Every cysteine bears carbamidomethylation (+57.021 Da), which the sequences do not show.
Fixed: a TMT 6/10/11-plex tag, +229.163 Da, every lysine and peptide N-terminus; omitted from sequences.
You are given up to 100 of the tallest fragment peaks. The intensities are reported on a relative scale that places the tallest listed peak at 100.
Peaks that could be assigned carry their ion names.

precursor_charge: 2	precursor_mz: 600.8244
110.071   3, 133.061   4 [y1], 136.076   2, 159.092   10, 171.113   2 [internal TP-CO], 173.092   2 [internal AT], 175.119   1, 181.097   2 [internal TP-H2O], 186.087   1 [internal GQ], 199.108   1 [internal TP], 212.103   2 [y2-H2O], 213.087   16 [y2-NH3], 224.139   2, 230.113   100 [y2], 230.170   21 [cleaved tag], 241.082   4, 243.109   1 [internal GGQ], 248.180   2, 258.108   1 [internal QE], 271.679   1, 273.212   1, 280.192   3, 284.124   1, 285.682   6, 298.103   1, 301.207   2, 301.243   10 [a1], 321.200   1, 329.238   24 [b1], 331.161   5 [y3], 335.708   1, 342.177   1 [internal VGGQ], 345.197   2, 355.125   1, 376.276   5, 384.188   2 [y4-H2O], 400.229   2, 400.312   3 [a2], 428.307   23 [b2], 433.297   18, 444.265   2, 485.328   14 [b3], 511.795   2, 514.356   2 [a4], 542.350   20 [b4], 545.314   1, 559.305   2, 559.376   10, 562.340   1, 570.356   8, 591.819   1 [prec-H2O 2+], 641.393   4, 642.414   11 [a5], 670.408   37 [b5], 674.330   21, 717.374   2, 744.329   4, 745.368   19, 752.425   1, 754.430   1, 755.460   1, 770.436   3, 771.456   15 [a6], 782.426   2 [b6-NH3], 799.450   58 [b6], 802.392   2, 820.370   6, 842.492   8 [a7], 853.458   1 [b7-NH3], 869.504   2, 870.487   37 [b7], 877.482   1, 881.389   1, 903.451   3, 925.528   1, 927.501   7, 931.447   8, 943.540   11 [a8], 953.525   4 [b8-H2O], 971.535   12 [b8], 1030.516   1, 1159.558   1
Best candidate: VVGGQEATPN
Confidence in the match: 99%
Next best: none found
PTMs: only the fixed ones
Theoretical neutral mass: 1199.6349 Da
Cleavages seen: 9 of 9
Protein's organism: Mus musculus
Measured neutral mass: 1199.634 Da
Cleavage: one end was not made by the enzyme
Residues the ladder does not order: none

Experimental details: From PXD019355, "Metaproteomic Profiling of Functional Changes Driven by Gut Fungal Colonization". Sample: Mus musculus. Conditions of this sample: material: jejunal tissue. The protein sample was treated with trypsin for digestion. MS instrument: Orbitrap Fusion Lumos | fragmentation: HCD.